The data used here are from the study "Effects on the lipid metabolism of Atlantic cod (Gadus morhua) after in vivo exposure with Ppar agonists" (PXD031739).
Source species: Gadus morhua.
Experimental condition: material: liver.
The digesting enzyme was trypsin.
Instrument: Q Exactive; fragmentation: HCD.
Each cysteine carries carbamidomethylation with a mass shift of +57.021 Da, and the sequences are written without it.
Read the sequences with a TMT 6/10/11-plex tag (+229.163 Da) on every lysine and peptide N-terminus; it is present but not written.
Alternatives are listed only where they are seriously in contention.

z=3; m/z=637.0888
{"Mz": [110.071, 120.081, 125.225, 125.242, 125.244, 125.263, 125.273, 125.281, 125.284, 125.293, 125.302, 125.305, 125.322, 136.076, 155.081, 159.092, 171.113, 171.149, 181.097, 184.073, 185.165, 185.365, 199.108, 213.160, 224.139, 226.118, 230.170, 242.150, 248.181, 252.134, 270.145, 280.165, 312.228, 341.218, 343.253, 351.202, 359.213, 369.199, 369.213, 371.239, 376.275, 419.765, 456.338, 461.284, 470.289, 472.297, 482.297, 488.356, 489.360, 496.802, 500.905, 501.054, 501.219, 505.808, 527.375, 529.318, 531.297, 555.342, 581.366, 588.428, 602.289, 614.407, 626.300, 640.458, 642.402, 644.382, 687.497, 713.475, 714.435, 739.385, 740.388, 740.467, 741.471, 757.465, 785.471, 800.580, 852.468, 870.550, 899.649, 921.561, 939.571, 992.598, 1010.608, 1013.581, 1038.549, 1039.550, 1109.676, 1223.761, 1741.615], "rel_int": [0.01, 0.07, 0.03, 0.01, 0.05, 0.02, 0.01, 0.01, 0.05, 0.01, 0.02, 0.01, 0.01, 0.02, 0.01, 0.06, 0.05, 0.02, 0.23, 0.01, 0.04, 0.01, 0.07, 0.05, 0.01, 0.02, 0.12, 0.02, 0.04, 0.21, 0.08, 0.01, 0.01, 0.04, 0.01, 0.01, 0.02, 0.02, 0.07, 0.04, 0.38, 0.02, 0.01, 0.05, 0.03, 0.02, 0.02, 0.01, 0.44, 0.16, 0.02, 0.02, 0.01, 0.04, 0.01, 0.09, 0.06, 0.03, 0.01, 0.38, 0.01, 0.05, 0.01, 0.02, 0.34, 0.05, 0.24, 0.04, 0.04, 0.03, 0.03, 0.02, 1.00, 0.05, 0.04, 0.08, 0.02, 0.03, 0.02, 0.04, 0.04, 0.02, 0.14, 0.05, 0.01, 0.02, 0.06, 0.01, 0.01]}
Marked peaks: 376.275 = y1, 489.360 = y2, 588.428 = y3, 687.497 = y4, 800.580 = y5, 899.649 = y6, 359.213 = b1, 472.297 = b2, 529.318 = b3, 642.402 = b4, 741.471 = b5, 939.571 = b7, 1010.608 = b8, 1109.676 = b9, 921.561 = b7-H2O, 992.598 = b8-H2O, 614.407 = a4, 713.475 = a5, 171.113 = internal LG, 181.097 = internal PT-H2O, 185.165 = internal LV-CO, 199.108 = internal PT, 213.160 = internal LV, 252.134 = internal PTA-H2O, 270.145 = internal PTA, 312.228 = internal VLV, 369.213 = internal VPTA, 482.297 = internal PTAVL, 581.366 = internal PTAVLV, 230.170 = tag ion
Rank 1: ELGLVPTAVLVVIK (confidence 0.99)
Mods: only the fixed ones; Molecular formula: C85[13C]8H163N17[15N]2O22; Calculated mass: 1908.2429 Da; Precursor mass error: +0.9 ppm; Bonds covered: 12 of 13; Protein match: UBX domain protein 1 (ubxn1, A0A8C4ZE88); Protein positions: 294-307; Order not fixed by the main ion series: P6-T7